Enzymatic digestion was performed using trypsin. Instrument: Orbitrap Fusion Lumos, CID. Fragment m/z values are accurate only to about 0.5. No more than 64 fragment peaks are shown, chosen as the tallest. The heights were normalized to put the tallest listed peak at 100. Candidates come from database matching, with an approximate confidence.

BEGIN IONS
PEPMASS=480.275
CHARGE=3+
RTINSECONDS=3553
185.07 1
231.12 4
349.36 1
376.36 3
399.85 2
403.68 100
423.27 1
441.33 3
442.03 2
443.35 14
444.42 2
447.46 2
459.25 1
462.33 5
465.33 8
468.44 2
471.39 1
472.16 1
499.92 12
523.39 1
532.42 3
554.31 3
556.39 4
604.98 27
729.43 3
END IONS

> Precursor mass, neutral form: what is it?
Neutral mass = 3 × (m/z − 1.00728) = 1437.803 Da.

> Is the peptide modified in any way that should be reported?
Yes, it carries a TMT 6/10/11-plex tag on K11.

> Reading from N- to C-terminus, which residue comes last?
Lysine (K).

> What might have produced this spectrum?
1. DDPIISTHLAK[TMT6plex] - 0.99

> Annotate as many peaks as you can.
b2 = 231.12; y1 = 376.36; y5 2+ = 399.85; y9 3+ = 403.68; b4 = 441.33; y6 2+ = 443.35; y7 2+ = 499.92; b10 2+ = 532.42; b5 = 554.31; y8 2+ = 556.39; y9 2+ = 604.98

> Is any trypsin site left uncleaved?
None were missed.

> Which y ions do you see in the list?
y1, y5, y6, y7, y8 and y9.

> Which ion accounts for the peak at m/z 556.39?
Identity of m/z 556.39: y8 2+ - the last 8 residues (IISTHLAK), charge 2+.

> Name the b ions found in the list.
b2, b4, b5 and b10.